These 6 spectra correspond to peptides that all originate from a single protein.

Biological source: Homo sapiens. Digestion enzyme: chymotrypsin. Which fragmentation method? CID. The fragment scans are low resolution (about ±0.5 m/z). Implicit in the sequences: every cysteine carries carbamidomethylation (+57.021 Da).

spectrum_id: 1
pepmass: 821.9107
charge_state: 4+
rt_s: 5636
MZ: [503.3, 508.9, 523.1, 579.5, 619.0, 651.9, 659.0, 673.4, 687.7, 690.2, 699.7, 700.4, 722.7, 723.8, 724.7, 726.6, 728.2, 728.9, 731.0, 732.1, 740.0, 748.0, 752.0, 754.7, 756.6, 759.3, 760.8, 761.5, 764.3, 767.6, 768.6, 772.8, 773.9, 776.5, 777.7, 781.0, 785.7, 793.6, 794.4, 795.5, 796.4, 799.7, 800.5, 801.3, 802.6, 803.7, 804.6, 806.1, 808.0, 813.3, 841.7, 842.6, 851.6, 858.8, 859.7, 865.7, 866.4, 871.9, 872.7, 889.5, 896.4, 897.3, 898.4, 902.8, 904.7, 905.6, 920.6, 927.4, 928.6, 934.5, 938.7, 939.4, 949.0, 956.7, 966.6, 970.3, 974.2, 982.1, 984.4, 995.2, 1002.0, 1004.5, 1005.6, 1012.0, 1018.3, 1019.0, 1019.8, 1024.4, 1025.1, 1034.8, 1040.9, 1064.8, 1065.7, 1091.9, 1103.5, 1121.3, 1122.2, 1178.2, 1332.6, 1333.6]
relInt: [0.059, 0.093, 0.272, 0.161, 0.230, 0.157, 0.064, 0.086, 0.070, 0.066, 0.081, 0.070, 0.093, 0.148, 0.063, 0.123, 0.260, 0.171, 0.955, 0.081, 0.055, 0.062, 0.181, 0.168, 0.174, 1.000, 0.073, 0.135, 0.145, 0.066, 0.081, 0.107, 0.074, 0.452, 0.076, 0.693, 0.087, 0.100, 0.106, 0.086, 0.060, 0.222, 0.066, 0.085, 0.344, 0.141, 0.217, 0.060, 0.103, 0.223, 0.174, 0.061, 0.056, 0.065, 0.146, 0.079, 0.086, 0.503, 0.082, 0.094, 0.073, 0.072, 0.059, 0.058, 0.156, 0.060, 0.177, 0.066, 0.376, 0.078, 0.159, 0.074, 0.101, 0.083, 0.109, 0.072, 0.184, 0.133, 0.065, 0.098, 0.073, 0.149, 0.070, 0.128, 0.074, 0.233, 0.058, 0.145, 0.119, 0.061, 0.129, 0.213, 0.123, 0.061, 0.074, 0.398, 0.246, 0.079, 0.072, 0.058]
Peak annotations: {"503.3": "y4", "673.4": "y6", "889.5": "y8", "1004.5": "y9", "1103.5": "y10", "1332.6": "y12", "841.7": "y15^2", "956.7": "y17^2", "1064.8": "y19^2", "1121.3": "y20^2", "938.7": "y25^3", "794.4": "b7", "523.1": "b9^2", "579.5": "b10^2", "802.6": "b14^2", "927.4": "b16^2", "871.9": "b23^3", "928.6": "b25^3", "1005.6": "y9 isotope", "1333.6": "y12 isotope"}
Candidate: TIQEKGHHILSETELHVNDVDTDVAHISF
How sure: 0.99
Runners-up: nothing close

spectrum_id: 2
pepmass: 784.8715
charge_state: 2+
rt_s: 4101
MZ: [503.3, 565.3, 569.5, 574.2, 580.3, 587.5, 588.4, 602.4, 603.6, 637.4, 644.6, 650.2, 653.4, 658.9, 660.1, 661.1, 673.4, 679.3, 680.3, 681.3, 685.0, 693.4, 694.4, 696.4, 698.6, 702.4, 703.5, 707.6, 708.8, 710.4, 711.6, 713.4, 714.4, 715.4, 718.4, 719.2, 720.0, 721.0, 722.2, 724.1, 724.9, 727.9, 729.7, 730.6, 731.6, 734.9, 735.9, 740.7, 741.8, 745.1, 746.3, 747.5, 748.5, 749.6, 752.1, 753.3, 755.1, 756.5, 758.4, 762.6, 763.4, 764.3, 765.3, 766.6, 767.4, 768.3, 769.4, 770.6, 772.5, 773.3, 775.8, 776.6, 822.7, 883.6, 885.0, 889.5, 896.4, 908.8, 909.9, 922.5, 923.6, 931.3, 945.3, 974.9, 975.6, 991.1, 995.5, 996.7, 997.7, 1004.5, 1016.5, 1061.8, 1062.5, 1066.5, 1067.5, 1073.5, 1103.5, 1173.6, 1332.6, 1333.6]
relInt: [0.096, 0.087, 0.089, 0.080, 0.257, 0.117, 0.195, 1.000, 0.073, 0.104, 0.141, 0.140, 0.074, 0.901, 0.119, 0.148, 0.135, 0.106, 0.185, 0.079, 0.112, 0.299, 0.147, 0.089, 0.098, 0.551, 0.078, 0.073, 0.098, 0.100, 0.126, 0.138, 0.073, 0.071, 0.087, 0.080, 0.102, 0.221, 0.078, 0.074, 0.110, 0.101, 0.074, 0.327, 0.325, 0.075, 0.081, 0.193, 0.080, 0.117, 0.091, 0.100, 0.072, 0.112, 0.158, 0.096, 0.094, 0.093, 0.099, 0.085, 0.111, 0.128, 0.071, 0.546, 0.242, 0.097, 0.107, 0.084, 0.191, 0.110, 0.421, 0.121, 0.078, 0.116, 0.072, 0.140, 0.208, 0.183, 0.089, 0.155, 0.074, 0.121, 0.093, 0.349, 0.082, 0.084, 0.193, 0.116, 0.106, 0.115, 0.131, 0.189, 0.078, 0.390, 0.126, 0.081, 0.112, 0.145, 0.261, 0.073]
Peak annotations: {"503.3": "y4", "574.2": "y5", "673.4": "y6", "889.5": "y8", "1004.5": "y9", "1103.5": "y10", "1332.6": "y12", "565.3": "b5", "680.3": "b6", "896.4": "b8", "995.5": "b9", "1066.5": "b10", "602.4": "b11^2", "658.9": "b12^2", "702.4": "b13^2", "763.4": "b7-H2O", "764.3": "b7-NH3", "775.8": "precursor-H2O^2", "681.3": "b6 isotope", "765.3": "b7-NH3 isotope", "996.7": "b9 isotope", "1067.5": "b10 isotope", "1333.6": "y12 isotope"}
Candidate: HVNDVDTDVAHISF
How sure: 0.99
Runners-up: nothing close

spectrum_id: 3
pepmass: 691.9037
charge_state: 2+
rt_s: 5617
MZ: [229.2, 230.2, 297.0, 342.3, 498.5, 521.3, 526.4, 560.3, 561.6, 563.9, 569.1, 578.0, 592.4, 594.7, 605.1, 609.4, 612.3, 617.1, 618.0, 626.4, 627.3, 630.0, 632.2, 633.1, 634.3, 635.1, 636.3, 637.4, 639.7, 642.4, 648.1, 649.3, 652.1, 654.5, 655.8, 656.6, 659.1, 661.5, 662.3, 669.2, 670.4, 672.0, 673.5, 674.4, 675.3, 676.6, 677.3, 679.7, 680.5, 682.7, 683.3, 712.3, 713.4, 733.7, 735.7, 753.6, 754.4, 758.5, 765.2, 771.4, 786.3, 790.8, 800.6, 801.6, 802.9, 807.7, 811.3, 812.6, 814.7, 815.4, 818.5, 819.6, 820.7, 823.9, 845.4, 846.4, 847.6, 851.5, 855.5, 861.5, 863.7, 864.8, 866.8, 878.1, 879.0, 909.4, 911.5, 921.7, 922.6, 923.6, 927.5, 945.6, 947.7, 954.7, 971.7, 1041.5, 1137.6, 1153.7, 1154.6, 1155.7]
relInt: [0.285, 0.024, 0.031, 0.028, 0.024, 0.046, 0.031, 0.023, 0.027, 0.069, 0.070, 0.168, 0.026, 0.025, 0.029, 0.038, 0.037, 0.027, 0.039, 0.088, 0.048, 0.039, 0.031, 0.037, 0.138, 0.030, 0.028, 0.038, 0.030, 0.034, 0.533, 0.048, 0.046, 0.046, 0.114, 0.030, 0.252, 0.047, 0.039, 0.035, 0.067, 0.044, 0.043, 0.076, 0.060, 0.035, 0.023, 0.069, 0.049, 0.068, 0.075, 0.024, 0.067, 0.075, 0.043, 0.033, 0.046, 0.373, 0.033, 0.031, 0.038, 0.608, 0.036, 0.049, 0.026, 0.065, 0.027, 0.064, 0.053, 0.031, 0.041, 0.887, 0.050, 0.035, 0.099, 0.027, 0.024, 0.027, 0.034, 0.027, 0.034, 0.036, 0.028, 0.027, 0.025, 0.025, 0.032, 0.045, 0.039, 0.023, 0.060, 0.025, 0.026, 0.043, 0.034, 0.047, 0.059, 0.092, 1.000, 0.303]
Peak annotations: {"229.2": "y2", "342.3": "y3", "612.3": "y5", "713.4": "y6", "911.5": "y8", "1153.7": "y10", "670.4": "b6", "771.4": "b7", "927.5": "b8", "1041.5": "b9", "1154.6": "b10", "626.4": "b11^2", "754.4": "b7-NH3", "1137.6": "b10-NH3", "1155.7": "b10 isotope"}
Candidate: TQLEVVTRNLPL
How sure: 0.99
Runners-up: nothing close

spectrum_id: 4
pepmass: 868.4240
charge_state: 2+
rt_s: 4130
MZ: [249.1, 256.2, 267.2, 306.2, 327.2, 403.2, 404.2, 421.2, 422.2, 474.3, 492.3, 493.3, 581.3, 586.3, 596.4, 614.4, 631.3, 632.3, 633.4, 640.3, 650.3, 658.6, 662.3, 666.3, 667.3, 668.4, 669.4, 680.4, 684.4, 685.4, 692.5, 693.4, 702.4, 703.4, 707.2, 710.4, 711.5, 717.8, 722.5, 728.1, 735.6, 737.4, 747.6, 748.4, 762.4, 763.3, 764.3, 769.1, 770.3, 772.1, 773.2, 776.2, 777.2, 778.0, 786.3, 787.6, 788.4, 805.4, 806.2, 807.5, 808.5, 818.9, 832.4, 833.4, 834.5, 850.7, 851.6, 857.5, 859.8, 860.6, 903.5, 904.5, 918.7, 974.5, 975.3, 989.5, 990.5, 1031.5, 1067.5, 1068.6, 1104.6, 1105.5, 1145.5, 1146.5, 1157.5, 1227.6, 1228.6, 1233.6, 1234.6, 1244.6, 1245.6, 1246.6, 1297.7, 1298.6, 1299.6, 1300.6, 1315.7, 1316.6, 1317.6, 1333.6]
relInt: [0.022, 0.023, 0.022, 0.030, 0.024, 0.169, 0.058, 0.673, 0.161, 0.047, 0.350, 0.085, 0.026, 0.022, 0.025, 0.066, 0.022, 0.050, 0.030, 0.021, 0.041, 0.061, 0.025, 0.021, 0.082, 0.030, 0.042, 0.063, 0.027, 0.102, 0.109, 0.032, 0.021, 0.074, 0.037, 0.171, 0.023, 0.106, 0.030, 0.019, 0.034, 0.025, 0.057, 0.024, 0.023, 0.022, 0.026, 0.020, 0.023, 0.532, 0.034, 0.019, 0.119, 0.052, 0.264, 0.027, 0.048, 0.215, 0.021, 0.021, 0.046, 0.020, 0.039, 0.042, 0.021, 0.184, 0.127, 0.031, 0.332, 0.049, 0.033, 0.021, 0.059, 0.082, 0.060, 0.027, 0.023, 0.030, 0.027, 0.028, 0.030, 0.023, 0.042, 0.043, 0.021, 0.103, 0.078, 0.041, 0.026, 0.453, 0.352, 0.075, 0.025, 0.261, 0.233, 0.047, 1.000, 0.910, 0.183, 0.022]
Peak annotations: {"267.2": "y2", "421.2": "y4", "492.3": "y5", "762.4": "y8", "833.4": "y9", "989.5": "y10", "1104.6": "y11", "1233.6": "y12", "632.3": "b5", "903.5": "b7", "974.5": "b8", "1031.5": "b9", "1145.5": "b10", "1244.6": "b11", "1315.7": "b12", "786.3": "b15^2", "249.1": "y2-H2O", "306.2": "y3-H2O", "403.2": "y4-H2O", "474.3": "y5-H2O", "614.4": "b5-H2O", "1227.6": "b11-NH3", "1297.7": "b12-H2O", "1298.6": "b12-NH3", "859.8": "precursor-H2O^2", "422.2": "y4 isotope", "493.3": "y5 isotope", "834.5": "y9 isotope", "904.5": "b7 isotope", "975.3": "b8 isotope", "1105.5": "y11 isotope", "1228.6": "b11-NH3 isotope", "1234.6": "y12 isotope", "1245.6": "b11 isotope", "1299.6": "b12-NH3 isotope", "1316.6": "b12 isotope"}
Candidate: QFQVEDRAGNVAPGTF
How sure: 0.99
Runners-up: nothing close

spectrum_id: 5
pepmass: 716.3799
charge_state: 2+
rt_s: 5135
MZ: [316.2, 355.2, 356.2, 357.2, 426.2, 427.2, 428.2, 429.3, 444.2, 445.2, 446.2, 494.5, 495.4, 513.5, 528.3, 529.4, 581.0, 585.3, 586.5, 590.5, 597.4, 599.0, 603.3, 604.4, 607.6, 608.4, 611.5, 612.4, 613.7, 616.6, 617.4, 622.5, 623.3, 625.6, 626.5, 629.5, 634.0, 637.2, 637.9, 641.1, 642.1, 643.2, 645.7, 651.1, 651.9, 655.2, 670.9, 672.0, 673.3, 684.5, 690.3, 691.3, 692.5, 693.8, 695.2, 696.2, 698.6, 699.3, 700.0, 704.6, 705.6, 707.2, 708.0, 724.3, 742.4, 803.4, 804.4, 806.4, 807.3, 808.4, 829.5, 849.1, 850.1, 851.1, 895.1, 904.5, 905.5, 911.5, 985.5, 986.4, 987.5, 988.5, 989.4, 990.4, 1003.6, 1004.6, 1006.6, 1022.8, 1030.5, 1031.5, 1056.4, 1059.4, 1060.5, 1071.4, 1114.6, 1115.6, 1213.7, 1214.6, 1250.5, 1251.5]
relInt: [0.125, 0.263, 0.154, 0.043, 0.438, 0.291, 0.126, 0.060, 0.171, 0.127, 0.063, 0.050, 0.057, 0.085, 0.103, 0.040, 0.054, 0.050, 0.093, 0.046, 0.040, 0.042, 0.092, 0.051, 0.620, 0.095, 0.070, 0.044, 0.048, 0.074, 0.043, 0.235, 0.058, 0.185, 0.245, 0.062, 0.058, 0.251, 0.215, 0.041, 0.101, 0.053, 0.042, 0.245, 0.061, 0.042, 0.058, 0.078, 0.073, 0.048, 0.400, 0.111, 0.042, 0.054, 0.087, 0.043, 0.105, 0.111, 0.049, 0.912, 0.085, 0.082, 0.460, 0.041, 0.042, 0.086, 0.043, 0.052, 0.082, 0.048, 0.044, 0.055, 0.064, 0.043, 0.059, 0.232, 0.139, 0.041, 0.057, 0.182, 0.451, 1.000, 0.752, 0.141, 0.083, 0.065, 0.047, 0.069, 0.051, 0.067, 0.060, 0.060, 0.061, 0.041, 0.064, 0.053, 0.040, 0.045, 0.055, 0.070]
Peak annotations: {"603.3": "y5", "690.3": "y6", "803.4": "y7", "904.5": "y8", "1003.6": "y9", "1213.7": "y11", "607.6": "y11^2", "316.2": "b3", "528.3": "b5", "629.5": "b6", "742.4": "b7", "829.5": "b8", "1114.6": "b10", "622.5": "b11^2", "585.3": "y5-H2O", "673.3": "y6-NH3", "986.4": "y9-NH3", "724.3": "b7-H2O", "651.1": "y12^2 or b12^2", "707.2": "precursor-H2O^2", "529.4": "b5 isotope", "691.3": "y6 isotope", "804.4": "y7 isotope", "905.5": "y8 isotope", "1004.6": "y9 isotope", "1115.6": "b10 isotope"}
Candidate: MSPIVTISREEGL
How sure: 0.99
Runners-up: nothing close

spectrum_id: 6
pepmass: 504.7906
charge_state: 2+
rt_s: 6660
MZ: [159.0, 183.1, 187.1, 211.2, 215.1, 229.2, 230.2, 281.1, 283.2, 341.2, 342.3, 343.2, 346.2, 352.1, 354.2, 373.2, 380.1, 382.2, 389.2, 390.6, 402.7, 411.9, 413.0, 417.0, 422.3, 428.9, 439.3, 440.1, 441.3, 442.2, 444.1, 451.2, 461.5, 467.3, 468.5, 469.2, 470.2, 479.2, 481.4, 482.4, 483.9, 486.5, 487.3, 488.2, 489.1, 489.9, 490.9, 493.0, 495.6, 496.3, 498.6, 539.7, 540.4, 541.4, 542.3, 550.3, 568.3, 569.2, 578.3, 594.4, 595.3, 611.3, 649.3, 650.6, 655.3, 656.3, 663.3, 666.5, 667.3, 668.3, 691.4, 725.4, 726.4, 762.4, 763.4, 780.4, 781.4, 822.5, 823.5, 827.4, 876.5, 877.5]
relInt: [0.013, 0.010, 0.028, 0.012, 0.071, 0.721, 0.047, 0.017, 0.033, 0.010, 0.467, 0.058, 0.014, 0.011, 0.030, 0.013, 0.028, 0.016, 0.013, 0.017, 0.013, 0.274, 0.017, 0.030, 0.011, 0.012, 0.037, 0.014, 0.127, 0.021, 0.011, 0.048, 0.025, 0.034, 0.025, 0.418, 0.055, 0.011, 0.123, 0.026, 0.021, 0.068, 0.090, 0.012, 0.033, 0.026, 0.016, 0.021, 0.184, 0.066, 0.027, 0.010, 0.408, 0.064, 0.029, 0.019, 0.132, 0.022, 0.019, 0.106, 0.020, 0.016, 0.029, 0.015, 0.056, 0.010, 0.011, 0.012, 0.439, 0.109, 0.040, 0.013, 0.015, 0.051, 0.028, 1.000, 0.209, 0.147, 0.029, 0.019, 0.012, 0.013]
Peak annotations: {"229.2": "y2", "342.3": "y3", "441.3": "y4", "540.4": "y5", "822.5": "y9", "187.1": "b2", "469.2": "b6", "568.3": "b7", "667.3": "b8", "780.4": "b9", "380.1": "b5-H2O", "451.2": "b6-H2O", "649.3": "b8-H2O", "762.4": "b9-H2O", "495.6": "precursor-H2O^2", "442.2": "y4 isotope", "470.2": "b6 isotope", "541.4": "y5 isotope", "569.2": "b7 isotope", "668.3": "b8 isotope", "763.4": "b9-H2O isotope", "781.4": "b9 isotope", "823.5": "y9 isotope"}
Candidate: DAPGGAVVLPL
How sure: 0.99
Runners-up: nothing close

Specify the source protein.
FRAS1-related extracellular matrix protein 2 (FREM2, Q5SZK8).